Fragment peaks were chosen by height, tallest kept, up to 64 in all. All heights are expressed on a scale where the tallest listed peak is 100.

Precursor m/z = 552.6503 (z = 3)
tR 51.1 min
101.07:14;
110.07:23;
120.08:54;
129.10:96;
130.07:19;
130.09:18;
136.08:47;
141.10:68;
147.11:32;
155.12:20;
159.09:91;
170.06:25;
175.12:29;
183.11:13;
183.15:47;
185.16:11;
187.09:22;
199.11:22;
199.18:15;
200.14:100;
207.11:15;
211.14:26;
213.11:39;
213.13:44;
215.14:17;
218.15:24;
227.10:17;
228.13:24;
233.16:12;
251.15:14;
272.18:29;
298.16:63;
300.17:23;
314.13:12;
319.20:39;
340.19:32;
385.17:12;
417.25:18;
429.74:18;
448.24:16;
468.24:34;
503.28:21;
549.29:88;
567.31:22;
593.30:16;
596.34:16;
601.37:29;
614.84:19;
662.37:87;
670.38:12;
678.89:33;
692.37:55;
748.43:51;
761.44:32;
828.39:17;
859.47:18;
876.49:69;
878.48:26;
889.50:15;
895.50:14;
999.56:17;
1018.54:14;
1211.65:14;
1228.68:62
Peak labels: immonium Q = 101.07, y(1)-H2O+ = 129.10, y(1)-NH3+ = 130.09, y(1)+ = 147.11, immonium W = 159.09, y(2)-H2O+ = 200.14, y(2)+ = 218.15, a(2)+ = 272.18, b(2)+ = 300.17, y(3)+ = 319.20, int(PLE) = 340.19, y(4)+ = 448.24, int(PLEQ) = 468.24, y(5)+ = 549.29, int(PLEQV) = 567.31, b(10)-NH3++ = 596.34, y(11)++ = 614.84, y(6)+ = 662.37, y(12)++ = 678.89, y(7)+ = 761.44, b(7)-NH3+ = 878.48, y(8)+ = 889.50, b(7)+ = 895.50, y(9)+ = 1018.54, y(11)-NH3+ = 1211.65, y(11)+ = 1228.68
ID: IWKPLEQVITETAK
Confidence in the match: very high, 98%
Error: -0.2 ppm
Intensity explained: 48%
Bonds covered: 11 of 13
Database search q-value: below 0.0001
Protein: DnaJ homolog subfamily C member 15 (DNAJC15, Q9Y5T4)
Protein positions: 60-73

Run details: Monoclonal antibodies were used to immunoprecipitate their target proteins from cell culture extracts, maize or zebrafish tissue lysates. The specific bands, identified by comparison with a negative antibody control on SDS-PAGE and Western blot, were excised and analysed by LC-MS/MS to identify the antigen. Conditions of this sample: material: SDS-PAGE gel band of immunoprecipitate; treatment: immunoprecipitation with monoclonal antibody; extract: antibody pull-down, in-gel digest. The digesting enzyme was trypsin. Which fragmentation method? HCD.